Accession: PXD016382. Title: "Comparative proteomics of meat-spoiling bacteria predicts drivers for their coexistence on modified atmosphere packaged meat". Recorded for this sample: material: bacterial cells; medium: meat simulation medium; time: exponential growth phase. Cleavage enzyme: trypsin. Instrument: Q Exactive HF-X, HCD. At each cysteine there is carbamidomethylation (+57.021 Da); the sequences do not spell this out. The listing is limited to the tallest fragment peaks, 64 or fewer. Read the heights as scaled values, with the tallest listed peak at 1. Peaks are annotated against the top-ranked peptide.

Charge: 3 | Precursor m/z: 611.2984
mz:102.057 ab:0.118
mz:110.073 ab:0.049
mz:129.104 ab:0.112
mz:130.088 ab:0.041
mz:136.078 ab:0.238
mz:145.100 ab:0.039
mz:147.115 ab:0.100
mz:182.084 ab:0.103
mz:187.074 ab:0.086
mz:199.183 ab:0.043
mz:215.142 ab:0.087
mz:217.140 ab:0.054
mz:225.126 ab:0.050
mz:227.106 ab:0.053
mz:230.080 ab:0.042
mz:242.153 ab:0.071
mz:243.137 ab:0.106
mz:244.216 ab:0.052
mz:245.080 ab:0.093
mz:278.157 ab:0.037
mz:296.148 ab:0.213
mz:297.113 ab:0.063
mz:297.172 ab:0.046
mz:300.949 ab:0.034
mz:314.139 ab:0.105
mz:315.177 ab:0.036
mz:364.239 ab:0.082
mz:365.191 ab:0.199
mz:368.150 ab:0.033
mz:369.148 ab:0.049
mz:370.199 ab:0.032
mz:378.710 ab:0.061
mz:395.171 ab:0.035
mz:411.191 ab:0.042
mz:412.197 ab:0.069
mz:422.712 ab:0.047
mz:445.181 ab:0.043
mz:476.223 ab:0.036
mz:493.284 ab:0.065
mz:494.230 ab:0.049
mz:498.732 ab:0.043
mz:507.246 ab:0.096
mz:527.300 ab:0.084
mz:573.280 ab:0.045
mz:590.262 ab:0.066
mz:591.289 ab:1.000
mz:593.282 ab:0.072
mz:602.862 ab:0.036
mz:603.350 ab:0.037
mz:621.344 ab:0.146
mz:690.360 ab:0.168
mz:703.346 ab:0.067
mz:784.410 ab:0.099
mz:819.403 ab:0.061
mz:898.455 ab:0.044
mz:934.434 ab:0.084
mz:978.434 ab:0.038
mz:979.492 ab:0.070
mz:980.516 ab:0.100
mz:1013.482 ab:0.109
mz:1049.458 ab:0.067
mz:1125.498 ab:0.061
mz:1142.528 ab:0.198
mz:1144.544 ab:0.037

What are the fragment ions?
{"147.115": "y1 +K", "278.157": "y2 +M", "365.191": "y3 +S", "494.230": "y4 +E", "591.289": "y5 +P", "296.148": "y5(2+)", "690.360": "y6 +V", "819.403": "y7 +E", "934.434": "y8 +D", "364.239": "b3 +IIH", "493.284": "b4 +E", "621.344": "b5 +Q", "784.410": "b6 +Y", "898.455": "b7 +N", "1013.482": "b8 +D", "507.246": "b8(2+)", "1142.528": "b9 +E", "129.104": "y1-H2O", "130.088": "y1-NH3", "476.223": "y4-H2O", "573.280": "y5-H2O", "498.732": "b8-NH3(2+)", "1125.498": "b9-NH3", "199.183": "a2", "227.106": "int(PE)", "230.080": "int(ND)", "245.080": "int(DE)", "314.139": "int(PES)", "395.171": "int(HEQ)", "445.181": "int(PESM)", "102.057": "imm E", "110.073": "imm H", "136.078": "imm Y"}

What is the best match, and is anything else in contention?
IIHEQYNDEVPESMK (confidence 99%)